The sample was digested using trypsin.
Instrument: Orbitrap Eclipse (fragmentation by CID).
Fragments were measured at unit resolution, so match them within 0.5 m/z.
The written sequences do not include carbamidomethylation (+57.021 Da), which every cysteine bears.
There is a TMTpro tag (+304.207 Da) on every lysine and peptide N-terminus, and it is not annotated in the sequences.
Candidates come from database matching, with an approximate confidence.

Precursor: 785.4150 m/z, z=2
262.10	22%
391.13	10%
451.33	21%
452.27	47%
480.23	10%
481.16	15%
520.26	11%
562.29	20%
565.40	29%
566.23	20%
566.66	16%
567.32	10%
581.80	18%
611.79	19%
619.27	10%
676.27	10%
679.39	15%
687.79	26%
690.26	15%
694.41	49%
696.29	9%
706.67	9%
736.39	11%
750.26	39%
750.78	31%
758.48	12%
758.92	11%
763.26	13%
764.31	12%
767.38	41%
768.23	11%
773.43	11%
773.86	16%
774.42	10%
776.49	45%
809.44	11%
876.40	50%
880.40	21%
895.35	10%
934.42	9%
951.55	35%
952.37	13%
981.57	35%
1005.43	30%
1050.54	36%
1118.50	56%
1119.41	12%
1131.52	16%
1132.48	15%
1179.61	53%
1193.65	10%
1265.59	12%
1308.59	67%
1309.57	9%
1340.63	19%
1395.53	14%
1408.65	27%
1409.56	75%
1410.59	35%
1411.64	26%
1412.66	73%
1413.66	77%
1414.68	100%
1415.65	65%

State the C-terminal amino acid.
Arginine, i.e. R.

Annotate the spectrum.
b8 1308.59, y9 1118.50, b7 1179.61, y7 876.40, b3 694.41, b1 452.27, prec-H2O++ 776.49, b6 1050.54, b5 951.55, y8 1005.43, b2 565.40, y2 262.10, b4 880.40, y6 690.26, b5 M+1 952.37, y9 M+1 1119.41, y4 520.26, y3 391.13, y5 619.27, b8 M+1 1309.57

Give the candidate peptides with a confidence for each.
FIEWAVEESR
Probability: 99%

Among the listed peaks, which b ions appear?
b1, b2, b3, b4, b5, b6, b7 and b8.